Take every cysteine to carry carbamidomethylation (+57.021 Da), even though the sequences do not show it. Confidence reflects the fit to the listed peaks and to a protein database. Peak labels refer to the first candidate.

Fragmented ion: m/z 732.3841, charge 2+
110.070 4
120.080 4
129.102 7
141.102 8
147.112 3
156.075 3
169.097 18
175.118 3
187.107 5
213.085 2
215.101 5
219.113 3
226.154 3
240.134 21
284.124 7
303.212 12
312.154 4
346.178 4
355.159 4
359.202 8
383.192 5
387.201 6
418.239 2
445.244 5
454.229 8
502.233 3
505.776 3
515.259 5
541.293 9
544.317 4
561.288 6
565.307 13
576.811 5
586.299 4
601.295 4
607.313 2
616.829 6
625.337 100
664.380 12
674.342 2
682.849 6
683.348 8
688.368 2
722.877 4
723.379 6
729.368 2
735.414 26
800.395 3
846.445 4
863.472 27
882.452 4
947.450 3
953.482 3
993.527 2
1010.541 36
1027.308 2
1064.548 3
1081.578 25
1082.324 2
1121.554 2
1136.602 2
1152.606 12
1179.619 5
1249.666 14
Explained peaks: y11²⁺ at 625.337, y8 at 1010.541, y7 at 863.472, y6 at 735.414, y9 at 1081.578, int. PAA at 240.134, int. PA at 169.097, y11 at 1249.666, y4 at 565.307, y5 at 664.380, y2 at 303.212, y10 at 1152.606, y9²⁺ at 541.293, b5 at 454.229, int. PA-CO at 141.102, y12²⁺ iso1 at 683.348, y6-H2O²⁺ at 359.202, int. DPA at 284.124, y1-H2O at 129.102, y12²⁺ at 682.849, parent-H2O²⁺ at 723.379, y11-NH3²⁺ at 616.829, int. PAAF at 387.201, b4 at 383.192, b2 at 215.101, a2 at 187.107, y10²⁺ at 576.811, int. PAAFQ at 515.259, imm F at 120.080, int. PAAFQA at 586.299, int. DPAA at 355.159, y7-NH3 at 846.445, b3 at 312.154, b6 at 601.295, y1 at 147.112, y8²⁺ at 505.776, y9-NH3 at 1064.548, int. AF at 219.113, b8 at 800.395, y3 at 418.239, y12-NH3²⁺ at 674.342, int. DP at 213.085, y8-NH3 at 993.527
Sequence: VDPAAFQAVFDRK (99%)
PTMs: none | Formula: C67H102N18O19 | Calculated mass: 1462.7569 Da | Precursor mass error: -2.2 ppm

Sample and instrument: Conditions of this sample: run type: standard. The fragmentation method was HCD. Sample: chemically synthesised peptides.